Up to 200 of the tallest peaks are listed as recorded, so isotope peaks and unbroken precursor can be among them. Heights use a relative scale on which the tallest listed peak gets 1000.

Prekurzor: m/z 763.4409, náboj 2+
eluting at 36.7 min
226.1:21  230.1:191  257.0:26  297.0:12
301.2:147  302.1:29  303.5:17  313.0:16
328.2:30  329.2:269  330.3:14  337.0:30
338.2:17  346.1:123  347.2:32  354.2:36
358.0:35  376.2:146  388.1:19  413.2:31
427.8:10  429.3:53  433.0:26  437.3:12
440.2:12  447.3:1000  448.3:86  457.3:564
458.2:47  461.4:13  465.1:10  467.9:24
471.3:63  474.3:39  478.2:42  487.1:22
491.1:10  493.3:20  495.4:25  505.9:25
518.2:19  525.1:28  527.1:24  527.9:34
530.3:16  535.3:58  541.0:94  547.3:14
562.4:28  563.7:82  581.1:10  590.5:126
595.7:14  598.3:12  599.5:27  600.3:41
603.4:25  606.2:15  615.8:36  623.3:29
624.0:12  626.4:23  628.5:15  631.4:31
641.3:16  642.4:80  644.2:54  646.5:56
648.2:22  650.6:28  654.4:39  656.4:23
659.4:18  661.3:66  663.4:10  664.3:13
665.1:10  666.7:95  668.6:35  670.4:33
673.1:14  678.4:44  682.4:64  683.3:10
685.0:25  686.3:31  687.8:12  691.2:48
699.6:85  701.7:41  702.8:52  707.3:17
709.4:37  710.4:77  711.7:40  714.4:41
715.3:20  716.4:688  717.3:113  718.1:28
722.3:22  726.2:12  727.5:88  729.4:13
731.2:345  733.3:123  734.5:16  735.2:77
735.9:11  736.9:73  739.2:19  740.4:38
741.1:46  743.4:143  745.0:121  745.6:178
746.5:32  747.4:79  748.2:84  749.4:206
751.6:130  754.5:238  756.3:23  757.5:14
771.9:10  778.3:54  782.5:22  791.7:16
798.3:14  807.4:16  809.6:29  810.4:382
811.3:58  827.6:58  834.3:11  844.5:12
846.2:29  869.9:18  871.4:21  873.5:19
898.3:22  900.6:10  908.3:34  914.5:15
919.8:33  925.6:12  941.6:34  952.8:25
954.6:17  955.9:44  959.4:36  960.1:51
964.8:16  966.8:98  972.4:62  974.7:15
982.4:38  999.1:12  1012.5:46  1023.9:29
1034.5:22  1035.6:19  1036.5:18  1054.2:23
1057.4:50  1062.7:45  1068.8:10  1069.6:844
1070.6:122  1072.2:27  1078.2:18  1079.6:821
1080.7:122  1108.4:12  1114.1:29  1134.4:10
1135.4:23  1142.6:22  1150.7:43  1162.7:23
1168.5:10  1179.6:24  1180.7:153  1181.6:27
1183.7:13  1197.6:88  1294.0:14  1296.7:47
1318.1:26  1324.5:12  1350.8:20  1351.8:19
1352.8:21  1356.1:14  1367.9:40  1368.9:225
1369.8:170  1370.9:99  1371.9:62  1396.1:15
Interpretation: [+229.1629]-VQPQQPGDAK[+229.1629]
Probability correct: 99%
Mods: a TMT 6/10/11-plex tag on the N-terminus and a TMT 6/10/11-plex tag on K10
Formula: C61[13C]8H114N16[15N]2O20
Theoretical neutral mass: 1524.8666 Da
Precursor error: +0.4 ppm
Explained intensity: 48%
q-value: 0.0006
Protein match: Polycystin-2 (PKD2, Q13563)
Location: 7-16
Measured neutral mass: 1524.867 Da
Residues the ladder does not order: P6-G7
Fragment annotation: 301.2 (a1), 329.2 (b1), 376.2 (y1), 447.3 (y2), 448.3 (y2 M+1), 457.3 (b2), 458.2 (b2 M+1), 562.4 (y3), 590.5 (y9-H2O 2+), 654.4 (a4), 682.4 (b4), 683.3 (b4 M+1), 716.4 (y5), 717.3 (y5 M+1), 754.5 (precursor-H2O 2+), 810.4 (b5), 811.3 (b5 M+1), 972.4 (y7), 1069.6 (y8), 1070.6 (y8 M+1), 1079.6 (b8), 1080.7 (b8 M+1), 1150.7 (b9), 1179.6 (y9-H2O), 1180.7 (y9-NH3), 1181.6 (y9-NH3 M+1), 1197.6 (y9)

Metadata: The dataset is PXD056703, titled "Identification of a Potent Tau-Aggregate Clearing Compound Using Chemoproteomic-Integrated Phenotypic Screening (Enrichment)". The sample was obtained from Homo sapiens. Proteolysis was carried out with trypsin. The instrument was Orbitrap Fusion Lumos, and the fragmentation method was CID. Low-resolution MS/MS; allow 0.5 m/z on fragment masses.